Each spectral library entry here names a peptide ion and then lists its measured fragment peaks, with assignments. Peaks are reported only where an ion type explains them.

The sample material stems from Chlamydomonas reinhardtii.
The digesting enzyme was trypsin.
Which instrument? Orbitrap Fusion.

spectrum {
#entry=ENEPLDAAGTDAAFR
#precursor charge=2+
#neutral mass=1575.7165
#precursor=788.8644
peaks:
175.118   4 (y1)
183.149   31 (int(PL-CO))
211.143   15 (int(PL))
216.097   6 (a2)
226.082   36 (b2-H2O)
227.064   4 (b2-NH3)
227.102   9 (int(EP))
244.093   29 (b2)
322.187   4 (y2)
326.170   49 (int(PLD))
355.123   9 (b3-H2O)
373.135   6 (b3)
393.224   4 (y3)
397.210   14 (int(PLDA))
452.177   14 (b4-H2O)
464.263   44 (y4)
468.242   4 (int(PLDAA))
579.287   8 (y5)
602.800   24 (y12²⁺)
680.336   15 (y6)
737.355   80 (y7)
808.391   60 (y8)
879.432   65 (y9)
994.456   80 (y10)
1107.536   23 (y11)
1204.599   100 (y12)
}
P(correct): 0.99

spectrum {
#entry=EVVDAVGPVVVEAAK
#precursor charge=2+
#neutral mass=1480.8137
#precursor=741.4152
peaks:
201.123   33 (a2)
211.107   12 (b2-H2O)
229.118   31 (b2)
286.140   15 (int(VDA))
328.186   12 (b3)
514.250   28 (b5)
517.297   16 (y5)
812.489   20 (y8)
869.508   100 (y9)
968.575   40 (y10)
1039.614   25 (y11)
1154.638   27 (y12)
}
P(correct): 0.99

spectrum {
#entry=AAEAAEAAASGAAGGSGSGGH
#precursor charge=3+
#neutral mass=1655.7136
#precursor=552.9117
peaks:
115.087   42 (a2)
129.066   17 (int(GA))
143.081   61 (b2)
156.077   62 (y1)
201.087   20 (int(AE))
213.098   17 (y2)
270.119   21 (y3)
272.124   26 (b3)
343.162   15 (b4)
414.171   13 (y5)
543.242   14 (b6)
614.275   21 (b7)
615.246   100 (y8)
685.316   13 (b8)
686.286   55 (y9)
}
P(correct): 0.99